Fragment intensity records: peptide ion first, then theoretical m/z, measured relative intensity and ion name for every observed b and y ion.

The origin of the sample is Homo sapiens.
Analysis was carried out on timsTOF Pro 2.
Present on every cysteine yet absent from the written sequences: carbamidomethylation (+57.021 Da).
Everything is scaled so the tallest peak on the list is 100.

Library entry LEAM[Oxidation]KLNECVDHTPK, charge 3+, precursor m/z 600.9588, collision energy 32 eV
244.166; 38 y2,
461.206; 89 b4,
482.272; 100 y4,
550.245; 60 y9++,
589.301; 55 b5,
597.299; 69 y5,
670.835; 53 y11++,
696.367; 65 y6,
702.385; 89 b6,
744.353; 20 y12++,
779.871; 40 y13++,
827.882; 95 b14++,
856.398; 36 y7,
945.471; 40 b8,
1099.484; 24 y9,
1105.502; 20 b9,
1212.568; 64 y10,
1319.597; 18 b11,
1340.663; 20 y11

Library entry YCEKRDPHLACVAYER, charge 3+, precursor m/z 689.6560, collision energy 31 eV
426.687; 15 b6++,
453.144; 20 b3,
467.225; 11 y3,
538.262; 7 y4,
543.743; 17 b8++,
559.774; 15 y9++,
600.285; 31 b9++,
608.301; 100 y10++,
635.804; 26 b10++,
637.330; 8 y5,
737.340; 7 b5,
765.353; 4 b12++,
797.361; 22 y6,
800.872; 22 b13++,
852.367; 27 b6,
868.398; 21 y7,
872.433; 13 y14++,
946.925; 24 b15++,
952.449; 16 y15++,
981.482; 15 y8,
1215.594; 4 y10,
1330.621; 8 y11

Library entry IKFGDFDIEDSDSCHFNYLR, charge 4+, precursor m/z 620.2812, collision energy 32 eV
412.203; 36 b7++,
446.276; 30 b4,
451.266; 31 y3,
548.753; 33 y8++,
561.303; 30 b5,
565.309; 86 y4,
649.783; 100 y10++,
707.296; 10 y11++,
712.378; 39 y5,
771.818; 9 y12++,
823.398; 68 b7,
1118.966; 35 y18++,
1298.558; 21 y10

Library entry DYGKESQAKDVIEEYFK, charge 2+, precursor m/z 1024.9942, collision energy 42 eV
294.181; 47 y2,
464.214; 67 b4,
593.257; 46 b5,
828.414; 14 y6,
879.384; 31 b8,
1007.479; 28 b9,
1122.506; 100 b10,
1170.604; 17 y9,
1241.641; 64 y10,
1334.659; 43 b12,
1456.732; 17 y12,
1592.744; 21 b14

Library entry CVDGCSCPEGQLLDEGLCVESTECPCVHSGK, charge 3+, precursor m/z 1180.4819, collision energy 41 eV
291.166; 14 y3,
432.155; 53 b4,
587.753; 28 y10++,
592.185; 68 b5,
679.217; 69 b6,
695.790; 66 y12++,
745.324; 64 y13++,
839.248; 46 b7,
974.914; 31 y17++,
1032.427; 72 y18++,
1065.343; 35 b9,
1073.450; 35 y9,
1088.969; 15 y19++,
1122.365; 76 b10,
1145.511; 15 y20++,
1174.498; 68 y10,
1351.099; 100 y24++,
1390.573; 31 y12,
1474.630; 15 y26++,
1554.645; 85 y27++,
1640.670; 15 y29++

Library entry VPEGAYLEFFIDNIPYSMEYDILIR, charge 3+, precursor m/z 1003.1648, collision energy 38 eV
401.287; 60 y3,
454.230; 73 b5,
629.398; 100 y5,
700.350; 93 y11++,
730.377; 85 b7,
756.892; 18 y12++,
1001.503; 18 y16++,
1006.488; 15 b9,
1052.544; 34 y8,
1139.559; 36 y18++,
1139.577; 78 y9,
1302.640; 42 y10,
1399.693; 34 y11,
1608.794; 18 b14

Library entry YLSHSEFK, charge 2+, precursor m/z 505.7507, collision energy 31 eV
294.181; 20 y2,
423.224; 22 y3,
510.256; 37 y4,
588.278; 8 b5,
647.315; 22 y5,
717.320; 20 b6,
734.347; 100 y6,
847.431; 76 y7

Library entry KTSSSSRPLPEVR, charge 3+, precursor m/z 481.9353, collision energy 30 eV
274.187; 57 y2,
416.220; 57 b8++,
433.764; 63 y7++,
477.280; 31 y8++,
500.283; 100 y4,
521.288; 39 b10++,
578.278; 30 b6,
607.828; 86 y11++,
613.367; 9 y5,
658.352; 92 y12++,
710.420; 30 y6,
734.379; 19 b7

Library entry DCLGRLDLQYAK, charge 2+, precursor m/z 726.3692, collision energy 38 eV
218.150; 74 y2,
276.065; 35 b2,
381.213; 44 y3,
389.149; 14 b3,
509.272; 100 y4,
602.271; 66 b5,
622.356; 65 y5,
715.356; 31 b6,
737.383; 67 y6,
830.383; 73 b7,
850.467; 99 y7,
943.467; 77 b8,
1071.525; 84 b9,
1176.674; 14 y10,
1234.589; 65 b10,
1305.626; 46 b11

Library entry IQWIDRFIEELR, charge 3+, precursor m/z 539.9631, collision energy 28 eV
242.150; 12 b2,
288.203; 27 y2,
417.246; 53 y3,
481.775; 44 y7++,
539.288; 65 y8++,
546.288; 10 y4,
595.830; 100 y9++,
656.340; 22 b5,
659.372; 28 y5,
688.870; 41 y10++,
752.899; 37 y11++,
806.441; 27 y6

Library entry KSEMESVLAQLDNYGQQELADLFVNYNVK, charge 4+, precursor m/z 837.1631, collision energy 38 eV
360.224; 100 y3,
488.244; 33 b9++,
523.287; 42 y4,
605.260; 64 b5,
608.816; 16 b11++,
637.330; 65 y5,
692.292; 35 b6,
723.351; 49 b13++,
736.399; 93 y6,
791.360; 84 b7,
804.882; 93 b14++,
833.393; 64 b15++,
883.467; 80 y7,
904.444; 16 b8,
975.482; 61 b9,
996.551; 20 y8,
1103.540; 64 b10,
1111.578; 51 y9,
1175.547; 62 b21++,
1182.615; 14 y10,
1295.699; 88 y11,
1424.742; 19 y12